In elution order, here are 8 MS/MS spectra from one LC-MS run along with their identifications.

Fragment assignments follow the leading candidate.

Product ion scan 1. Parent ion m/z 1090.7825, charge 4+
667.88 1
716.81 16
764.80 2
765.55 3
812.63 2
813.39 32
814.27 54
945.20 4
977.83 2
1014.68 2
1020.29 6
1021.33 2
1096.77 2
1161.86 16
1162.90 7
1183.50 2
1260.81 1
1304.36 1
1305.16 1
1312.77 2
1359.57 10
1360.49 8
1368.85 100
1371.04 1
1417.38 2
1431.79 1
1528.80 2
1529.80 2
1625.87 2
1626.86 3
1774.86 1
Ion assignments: 814.27 y5, 1431.79 y10, 716.81 y10(2+), 1528.80 y11 +P, 1625.87 y12 +P, 813.39 y12(2+), 1020.29 y16(2+), 1312.77 b11, 1014.68 b18(2+), 1161.86 b20(2+) +YM, 1359.57 b24-18(2+) or b24-17(2+), 1529.80 y11 13C
Peptide call: [TMT6plex]-AAEAAASAYYNPGNPHNVYMPTSQPPPPPYYPPEDK[TMT6plex]
Match probability: 90%
Formula: C194[13C]8H289N45[15N]2O59S
Intensity explained: 50%
Backbone bonds with an ion: 7 of 35
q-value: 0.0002
Protein match: WW domain-binding protein 2 (WBP2, Q969T9)
Order not shown by the fragments: A1-N11, P12-V18, Y19-M20, P21-Q24, P27-Y31, P32-K36

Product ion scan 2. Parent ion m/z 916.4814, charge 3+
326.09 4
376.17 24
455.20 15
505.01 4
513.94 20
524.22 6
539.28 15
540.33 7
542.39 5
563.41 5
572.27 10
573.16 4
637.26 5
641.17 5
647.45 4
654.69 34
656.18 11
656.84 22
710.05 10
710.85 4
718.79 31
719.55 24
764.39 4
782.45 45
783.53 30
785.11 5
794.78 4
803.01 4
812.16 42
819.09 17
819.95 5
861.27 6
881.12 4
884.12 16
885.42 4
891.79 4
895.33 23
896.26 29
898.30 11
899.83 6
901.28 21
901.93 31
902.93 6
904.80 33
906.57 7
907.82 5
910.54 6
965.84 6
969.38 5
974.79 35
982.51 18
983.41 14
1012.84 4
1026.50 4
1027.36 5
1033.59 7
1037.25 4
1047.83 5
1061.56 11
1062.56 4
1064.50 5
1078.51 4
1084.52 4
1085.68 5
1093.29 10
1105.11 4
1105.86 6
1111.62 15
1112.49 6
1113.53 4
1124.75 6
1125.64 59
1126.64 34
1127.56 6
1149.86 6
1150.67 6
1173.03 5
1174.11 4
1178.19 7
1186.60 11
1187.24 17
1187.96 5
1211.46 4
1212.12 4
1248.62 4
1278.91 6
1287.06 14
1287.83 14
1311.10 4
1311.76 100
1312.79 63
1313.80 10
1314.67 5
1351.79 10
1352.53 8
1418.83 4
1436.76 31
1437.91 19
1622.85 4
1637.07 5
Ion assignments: 376.17 y1 +K[TMT6plex], 539.28 y2 +Y, 782.45 y4 +QD, 982.51 y6 +SL, 1111.62 y7 +E, 1436.76 y10 +PEV, 718.79 y10(2+), 1622.85 y11 +W, 812.16 y11(2+), 572.27 b4, 1026.50 b8, 513.94 b8(2+), 1125.64 b9 +V, 1311.76 b10 +W, 656.84 b10(2+), 819.09 b13(2+) +PEV, 1105.11 b18(2+), 1186.60 b19(2+) +Y, 764.39 y4-18, 710.05 y10-18(2+), 974.79 b16-18(2+), 573.16 b4 13C, 1112.49 y7 13C, 1126.64 b9 13C, 1312.79 b10 13C, 1437.91 y10 13C
Peptide call: [TMT6plex]-ALGTPNNEVWPEVESLQDYK[TMT6plex]
Match probability: 99%
Formula: C118[13C]8H193N27[15N]2O39
Intensity explained: 50%
Backbone bonds with an ion: 9 of 19
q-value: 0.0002
Protein match: Cyclin-dependent kinase 1 (CDK1, P06493)
Order not shown by the fragments: A1-T4, P5-E8, P11-V13, S15-L16, Q17-D18

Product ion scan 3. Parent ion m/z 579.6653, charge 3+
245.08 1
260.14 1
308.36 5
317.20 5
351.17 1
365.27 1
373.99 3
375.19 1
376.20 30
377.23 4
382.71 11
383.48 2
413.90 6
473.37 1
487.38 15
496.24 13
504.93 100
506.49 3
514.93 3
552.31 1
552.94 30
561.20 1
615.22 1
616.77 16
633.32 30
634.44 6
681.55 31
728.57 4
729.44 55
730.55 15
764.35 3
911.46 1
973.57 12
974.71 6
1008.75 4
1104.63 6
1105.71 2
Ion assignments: 376.20 y1 +K[TMT6plex], 633.32 y3 +QE, 317.20 y3(2+), 764.35 y4 +M, 382.71 y4(2+), 911.46 y5 +F, 1008.75 y6 +P, 504.93 y6(2+), 729.44 b4, 413.90 b5(2+) +P, 973.57 b6 +F, 1104.63 b7 +M, 552.94 b7(2+), 616.77 b8(2+) +Q, 681.55 b9(2+) +E, 487.38 b6(2+) or y2-18, 496.24 y6-17(2+) or y6-18(2+), 377.23 y1 13C, 634.44 y3 13C, 730.55 b4 13C, 974.71 b6 13C, 1105.71 b7 13C
Peptide call: [TMT6plex]-ISWIPFMQEK[TMT6plex]
Match probability: 99%
Formula: C77[13C]8H131N15[15N]2O19S
Intensity explained: 93%
Backbone bonds with an ion: 6 of 9
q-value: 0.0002
Protein match: Protein O-GlcNAcase (OGA, O60502)
Order not shown by the fragments: I1-I4

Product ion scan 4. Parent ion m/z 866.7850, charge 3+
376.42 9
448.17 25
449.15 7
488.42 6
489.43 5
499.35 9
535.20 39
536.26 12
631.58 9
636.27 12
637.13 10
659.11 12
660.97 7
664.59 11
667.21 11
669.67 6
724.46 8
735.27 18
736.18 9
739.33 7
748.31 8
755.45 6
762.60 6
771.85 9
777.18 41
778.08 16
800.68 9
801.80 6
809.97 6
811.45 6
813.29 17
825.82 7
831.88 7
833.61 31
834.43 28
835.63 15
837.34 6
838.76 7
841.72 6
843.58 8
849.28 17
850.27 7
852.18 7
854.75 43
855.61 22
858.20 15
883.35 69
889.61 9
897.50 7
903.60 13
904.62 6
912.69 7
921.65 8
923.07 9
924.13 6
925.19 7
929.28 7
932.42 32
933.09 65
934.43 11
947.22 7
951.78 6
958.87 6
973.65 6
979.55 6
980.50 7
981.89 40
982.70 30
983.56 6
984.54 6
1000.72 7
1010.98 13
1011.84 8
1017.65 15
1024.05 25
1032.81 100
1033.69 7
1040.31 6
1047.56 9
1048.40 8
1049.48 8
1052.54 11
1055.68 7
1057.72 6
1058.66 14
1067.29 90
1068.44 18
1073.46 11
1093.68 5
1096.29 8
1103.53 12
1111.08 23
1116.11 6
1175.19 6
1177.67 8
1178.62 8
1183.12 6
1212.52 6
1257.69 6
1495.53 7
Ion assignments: 448.17 y4, 535.20 y5 +S, 636.27 y6 +T, 735.27 y7 +V, 834.43 y8 +V, 1103.53 y11 +GLV, 1017.65 y19(2+), 979.55 b6, 748.31 b11(2+), 777.18 b12(2+) +G, 833.61 b13(2+) +L, 883.35 b14(2+) +V, 932.42 b15(2+) +V, 981.89 b16(2+) +V, 1032.81 b17(2+) +T, 739.33 b11-18(2+), 1067.29 b18-18(2+), 449.15 y4 13C, 536.26 y5 13C, 736.18 y7 13C, 835.63 y8 13C
Peptide call: [TMT6plex]-TAYEWVNPAAYGLVVVTSSEGR
Match probability: 90%
Formula: C115[13C]4H181N28[15N]O36
Intensity explained: 43%
Backbone bonds with an ion: 10 of 21
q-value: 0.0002
Protein match: E3 ubiquitin-protein ligase HECTD1 (HECTD1, Q9ULT8)
Order not shown by the fragments: T1-Y3, E4-V6, N7-Y11, S19-R22

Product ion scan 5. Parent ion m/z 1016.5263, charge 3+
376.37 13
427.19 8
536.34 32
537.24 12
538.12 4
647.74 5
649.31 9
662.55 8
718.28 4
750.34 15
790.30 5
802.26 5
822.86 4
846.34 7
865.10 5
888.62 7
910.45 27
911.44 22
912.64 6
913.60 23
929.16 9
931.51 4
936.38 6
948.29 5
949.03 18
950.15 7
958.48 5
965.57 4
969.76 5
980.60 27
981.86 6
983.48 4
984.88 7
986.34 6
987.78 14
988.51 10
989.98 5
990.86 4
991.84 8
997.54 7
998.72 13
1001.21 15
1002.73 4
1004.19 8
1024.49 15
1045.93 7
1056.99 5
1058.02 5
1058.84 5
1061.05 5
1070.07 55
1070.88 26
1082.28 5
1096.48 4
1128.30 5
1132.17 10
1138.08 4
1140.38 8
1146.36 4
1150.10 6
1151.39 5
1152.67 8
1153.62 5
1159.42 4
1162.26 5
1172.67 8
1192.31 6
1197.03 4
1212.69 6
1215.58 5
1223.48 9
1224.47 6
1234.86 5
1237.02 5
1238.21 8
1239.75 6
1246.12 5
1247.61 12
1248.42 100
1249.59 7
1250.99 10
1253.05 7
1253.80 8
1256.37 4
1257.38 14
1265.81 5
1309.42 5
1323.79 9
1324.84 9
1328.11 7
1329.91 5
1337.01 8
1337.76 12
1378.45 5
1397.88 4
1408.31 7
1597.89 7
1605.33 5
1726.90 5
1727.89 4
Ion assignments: 376.37 y1 +K[TMT6plex], 536.34 y2 +C[Carbamidomethyl], 649.31 y3 +L, 750.34 y4 +T, 910.45 y5 +C[Carbamidomethyl], 1152.67 y7 +EI, 1223.48 y8 +A, 888.62 b6, 1323.79 b10, 1337.01 b21(2+), 1004.19 b16-18(2+), 1247.61 b20-18(2+), 537.24 y2 13C, 1153.62 y7 13C, 1224.47 y8 13C, 1324.84 b10 13C
Peptide call: [TMT6plex]-FVELGLSNYASWEVAEIC[Carbamidomethyl]TLC[Carbamidomethyl]K[TMT6plex]
Match probability: 90%
Formula: C132[13C]8H217N29[15N]2O40S2
Intensity explained: 20%
Backbone bonds with an ion: 9 of 21
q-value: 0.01
Protein match: Aflatoxin B1 aldehyde reductase member 2 (AKR7A2, O43488)
Order not shown by the fragments: F1-L6, S7-A10, S11-V14, E16-I17

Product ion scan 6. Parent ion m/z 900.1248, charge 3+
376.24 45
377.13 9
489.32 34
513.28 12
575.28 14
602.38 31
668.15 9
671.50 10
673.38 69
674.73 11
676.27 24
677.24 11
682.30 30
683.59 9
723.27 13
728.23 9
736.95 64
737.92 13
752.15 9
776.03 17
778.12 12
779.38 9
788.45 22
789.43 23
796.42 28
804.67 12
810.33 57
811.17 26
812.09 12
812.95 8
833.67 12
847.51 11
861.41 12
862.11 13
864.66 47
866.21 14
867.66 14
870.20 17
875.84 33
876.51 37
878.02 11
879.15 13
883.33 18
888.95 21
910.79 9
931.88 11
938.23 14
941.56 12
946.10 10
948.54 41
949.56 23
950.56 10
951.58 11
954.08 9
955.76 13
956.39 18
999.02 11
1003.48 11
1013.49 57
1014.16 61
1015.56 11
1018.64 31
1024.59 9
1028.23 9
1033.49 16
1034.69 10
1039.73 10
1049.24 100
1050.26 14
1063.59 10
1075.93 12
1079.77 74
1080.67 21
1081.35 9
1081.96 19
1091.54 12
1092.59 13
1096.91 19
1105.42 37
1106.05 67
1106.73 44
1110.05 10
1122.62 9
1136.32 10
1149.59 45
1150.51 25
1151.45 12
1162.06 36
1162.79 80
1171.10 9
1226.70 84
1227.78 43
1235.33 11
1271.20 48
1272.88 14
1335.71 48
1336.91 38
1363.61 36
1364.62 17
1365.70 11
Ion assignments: 376.24 y1 +K[TMT6plex], 489.32 y2 +I, 602.38 y3 +L, 673.38 y4 +A, 788.45 y5 +D, 948.54 y6 +C[Carbamidomethyl], 1079.77 y7 +M, 1226.70 y8 +F, 1363.61 y9 +H, 682.30 y9(2+), 513.28 b3 +[TMT6plex]-GPE, 676.27 b4 +Y, 789.43 b5 +L, 1018.64 b7 +TQ, 1149.59 b8 +M, 1335.71 b9 +W, 736.95 b10(2+) +H, 810.33 b11(2+) +F, 875.84 b12(2+) +M, 956.39 b13(2+) +C[Carbamidomethyl], 1013.49 b14(2+) +D, 1049.24 b15(2+) +A, 1105.42 b16(2+) +L, 1162.06 b17(2+) +I, 377.13 y1 13C, 677.24 b4 13C, 949.56 y6 13C, 1080.67 y7 13C, 1150.51 b8 13C, 1227.78 y8 13C, 1364.62 y9 13C
Peptide call: [TMT6plex]-GPEYLTQMWHFMC[Carbamidomethyl]DALIK[TMT6plex]
Match probability: 99%
Formula: C118[13C]8H190N26[15N]2O31S3
Intensity explained: 50%
Backbone bonds with an ion: 14 of 17
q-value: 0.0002
Protein match: Importin-5 (IPO5, O00410)
Order not shown by the fragments: G1-E3, T6-Q7

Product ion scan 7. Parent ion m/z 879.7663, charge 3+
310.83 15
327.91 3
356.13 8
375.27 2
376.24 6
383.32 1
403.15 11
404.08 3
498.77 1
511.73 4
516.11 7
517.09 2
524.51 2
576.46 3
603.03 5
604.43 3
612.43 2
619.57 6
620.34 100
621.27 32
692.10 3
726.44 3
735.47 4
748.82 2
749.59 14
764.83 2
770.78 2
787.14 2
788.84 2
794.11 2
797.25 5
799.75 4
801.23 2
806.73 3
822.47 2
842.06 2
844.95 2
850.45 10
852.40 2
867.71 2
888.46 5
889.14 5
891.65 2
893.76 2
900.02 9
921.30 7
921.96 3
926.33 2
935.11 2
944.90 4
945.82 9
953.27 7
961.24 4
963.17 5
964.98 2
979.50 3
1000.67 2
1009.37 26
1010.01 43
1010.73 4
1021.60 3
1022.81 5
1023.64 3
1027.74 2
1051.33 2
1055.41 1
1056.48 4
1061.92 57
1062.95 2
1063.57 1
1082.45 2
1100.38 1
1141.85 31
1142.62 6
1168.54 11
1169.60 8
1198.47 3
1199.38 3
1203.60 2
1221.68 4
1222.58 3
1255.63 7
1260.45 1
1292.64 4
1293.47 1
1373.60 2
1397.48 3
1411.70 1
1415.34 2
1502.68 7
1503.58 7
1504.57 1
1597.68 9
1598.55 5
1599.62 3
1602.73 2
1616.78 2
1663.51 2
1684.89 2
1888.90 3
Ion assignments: 376.24 y1 +K[TMT6plex], 620.34 y3 +PF, 310.83 y3(2+), 749.59 y4 +E, 511.73 y6(2+) +C[Carbamidomethyl]L, 735.47 y10(2+), 1061.92 y16(2+), 1141.85 y17(2+) +C[Carbamidomethyl], 356.13 b3 +[Acetyl]-AEL, 516.11 b4 +C[Carbamidomethyl], 797.25 b7 +PLA, 926.33 b8 +E, 1055.41 b9 +E, 1168.54 b10 +L, 1255.63 b11 +S, 1502.68 b13 +C[Carbamidomethyl]S, 888.46 b15(2+) +IC[Carbamidomethyl], 1888.90 b16 +L, 944.90 b16(2+), 1009.37 b17(2+) +E, 1597.68 b14-18, 517.09 b4 13C, 621.27 y3 13C, 1169.60 b10 13C, 1503.58 b13 13C, 1598.55 b14-18 13C
Peptide call: [Acetyl]-AELC[Carbamidomethyl]PLAEELSC[Carbamidomethyl]SIC[Carbamidomethyl]LEPFK[TMT6plex]
Match probability: 99%
Formula: C112[13C]4H186N25[15N]O37S3
Intensity explained: 59%
Backbone bonds with an ion: 13 of 19
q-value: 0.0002
Protein match: E3 ubiquitin/ISG15 ligase TRIM25 (TRIM25, Q14258)
Order not shown by the fragments: A1-L3, P5-A7, C12-S13, P18-F19

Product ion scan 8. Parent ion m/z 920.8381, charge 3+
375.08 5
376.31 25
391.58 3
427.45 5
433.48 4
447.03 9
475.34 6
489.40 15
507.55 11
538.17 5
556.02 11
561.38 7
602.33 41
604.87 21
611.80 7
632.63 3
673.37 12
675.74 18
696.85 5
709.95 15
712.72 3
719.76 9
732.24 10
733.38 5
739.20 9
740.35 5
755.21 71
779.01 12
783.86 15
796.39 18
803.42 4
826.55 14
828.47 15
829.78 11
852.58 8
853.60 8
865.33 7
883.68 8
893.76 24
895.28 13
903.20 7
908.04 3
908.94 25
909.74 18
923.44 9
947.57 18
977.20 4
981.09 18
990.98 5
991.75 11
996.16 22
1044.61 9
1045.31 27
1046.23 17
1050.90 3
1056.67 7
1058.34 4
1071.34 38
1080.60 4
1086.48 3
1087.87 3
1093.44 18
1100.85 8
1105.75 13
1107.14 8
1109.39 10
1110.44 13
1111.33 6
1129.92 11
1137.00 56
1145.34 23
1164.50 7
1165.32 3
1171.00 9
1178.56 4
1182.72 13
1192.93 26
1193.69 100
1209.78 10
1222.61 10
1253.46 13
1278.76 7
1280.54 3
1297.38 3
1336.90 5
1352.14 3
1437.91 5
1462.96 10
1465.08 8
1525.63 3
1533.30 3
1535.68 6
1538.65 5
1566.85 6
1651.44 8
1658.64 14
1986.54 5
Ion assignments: 376.31 y1 +K[TMT6plex], 489.40 y2 +L, 602.33 y3 +L, 673.37 y4 +A, 1105.75 y8, 1538.65 y12, 826.55 y13(2+) +I, 852.58 b8, 923.44 b9 +A, 1222.61 b11 +WI, 611.80 b11(2+), 1437.91 b13 +SQ, 719.76 b13(2+), 755.21 b14(2+) +A, 828.47 b15(2+) +F, 1044.61 b19(2+), 1137.00 b21(2+) +AL, 1071.34 b20-18(2+)
Peptide call: [TMT6plex]-GLGGPGAIAWISQAFDDDSALLK[TMT6plex]
Match probability: 90%
Formula: C120[13C]8H200N28[15N]2O37
Intensity explained: 30%
Backbone bonds with an ion: 11 of 22
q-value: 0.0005
Protein match: Deoxyhypusine hydroxylase (DOHH, Q9BU89)
Order not shown by the fragments: G1-I8, S12-Q13, D16-S19

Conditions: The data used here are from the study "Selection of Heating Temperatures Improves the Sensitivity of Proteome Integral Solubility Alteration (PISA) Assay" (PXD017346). The sample analysed here came from Homo sapiens. Lysates reduced (TCEP), alkylated (iodoacetamide), SP3 on-bead Lys-C/trypsin digestion, TMT labelling, pooling, high-pH reversed-phase fractionation into 24 fractions; LC-MS/MS with FAIMS on Orbitrap Fusion. Experimental condition: material: cell line lysate. For digestion, trypsin was used. Spectra from Orbitrap Fusion, fragmentation method CID. Fragments were measured at unit resolution, so match them within 0.5 m/z.